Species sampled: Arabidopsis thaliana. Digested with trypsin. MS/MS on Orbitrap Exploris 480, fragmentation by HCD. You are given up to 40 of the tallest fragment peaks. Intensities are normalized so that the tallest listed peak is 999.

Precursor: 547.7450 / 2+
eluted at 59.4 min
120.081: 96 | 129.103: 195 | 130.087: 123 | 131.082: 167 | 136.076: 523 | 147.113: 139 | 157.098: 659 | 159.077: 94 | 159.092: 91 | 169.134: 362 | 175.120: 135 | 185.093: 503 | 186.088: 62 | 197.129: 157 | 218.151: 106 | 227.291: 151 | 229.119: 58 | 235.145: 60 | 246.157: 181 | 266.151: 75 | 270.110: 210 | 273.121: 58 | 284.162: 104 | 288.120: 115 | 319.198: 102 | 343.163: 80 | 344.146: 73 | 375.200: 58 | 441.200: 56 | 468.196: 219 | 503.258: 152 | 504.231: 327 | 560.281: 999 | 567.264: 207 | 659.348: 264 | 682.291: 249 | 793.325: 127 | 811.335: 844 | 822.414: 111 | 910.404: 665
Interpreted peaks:
147.113	y1 +K
218.151	y2 +A
319.198	y3 +T
468.196	y4 +C(+45.99)
567.264	y5 +V
682.291	y6 +D
811.335	y7 +E
910.404	y8 +V
504.231	y9++ +P
185.093	b2 +SP
284.162	b3 +V
129.103	y1-H2O
130.087	y1-NH3
793.325	y7-H2O
266.151	b3-H2O
157.098	a2
169.134	int PV-CO
197.129	int PV
229.119	int VE
344.146	int VED
441.200	int PVED
Plausible peptides:
* SPVEDVC(+45.99)TAK, probability 99%
PTMs: methylthio (MMTS) blocking on C7
Formula: C44H75N11O17S2
Calculated mass: 1093.4784 Da
Matched intensity: 60%
Bond coverage: 9 of 9
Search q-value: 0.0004
Protein match: Antithrombin-III (SERPINC1, P41361)
Position in protein: 35-44
Taxon: Bos taurus
Neutral mass: 1093.475 Da
Residues whose order the peaks leave open: none